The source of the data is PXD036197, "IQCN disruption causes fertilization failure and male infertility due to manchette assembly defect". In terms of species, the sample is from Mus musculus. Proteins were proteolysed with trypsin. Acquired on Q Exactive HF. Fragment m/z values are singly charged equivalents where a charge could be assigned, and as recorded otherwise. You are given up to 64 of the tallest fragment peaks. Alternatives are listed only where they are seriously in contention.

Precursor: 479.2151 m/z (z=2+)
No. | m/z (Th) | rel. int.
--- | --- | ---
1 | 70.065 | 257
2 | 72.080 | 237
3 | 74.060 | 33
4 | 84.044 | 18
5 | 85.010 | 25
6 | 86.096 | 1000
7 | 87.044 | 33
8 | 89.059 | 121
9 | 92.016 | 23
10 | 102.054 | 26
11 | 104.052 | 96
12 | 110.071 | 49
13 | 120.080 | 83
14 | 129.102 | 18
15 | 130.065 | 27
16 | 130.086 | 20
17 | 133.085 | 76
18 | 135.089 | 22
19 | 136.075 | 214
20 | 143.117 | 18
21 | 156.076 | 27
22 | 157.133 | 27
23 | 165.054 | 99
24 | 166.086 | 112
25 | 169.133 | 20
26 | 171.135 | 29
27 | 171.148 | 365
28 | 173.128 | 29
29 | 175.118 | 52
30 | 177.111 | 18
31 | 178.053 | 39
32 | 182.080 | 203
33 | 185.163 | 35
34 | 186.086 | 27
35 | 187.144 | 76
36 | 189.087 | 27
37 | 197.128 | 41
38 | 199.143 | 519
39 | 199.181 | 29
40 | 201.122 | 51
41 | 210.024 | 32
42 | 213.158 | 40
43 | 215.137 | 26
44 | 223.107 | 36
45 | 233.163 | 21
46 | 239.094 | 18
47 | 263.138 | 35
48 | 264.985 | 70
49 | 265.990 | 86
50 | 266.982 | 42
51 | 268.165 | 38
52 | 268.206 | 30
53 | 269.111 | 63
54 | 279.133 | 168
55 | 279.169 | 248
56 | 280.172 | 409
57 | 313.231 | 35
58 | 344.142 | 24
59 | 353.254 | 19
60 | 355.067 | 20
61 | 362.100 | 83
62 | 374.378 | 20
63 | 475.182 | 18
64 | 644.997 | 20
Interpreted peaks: 74.060 -> imm(T), 86.096 -> imm(L/I), 104.052 -> imm(M), 136.075 -> imm(Y), 182.080 -> y1+, 269.111 -> y2+, 344.142 -> int(DDL), 362.100 -> b3+, 475.182 -> b4+
Suggested sequence: MDDLLTSY, 0.40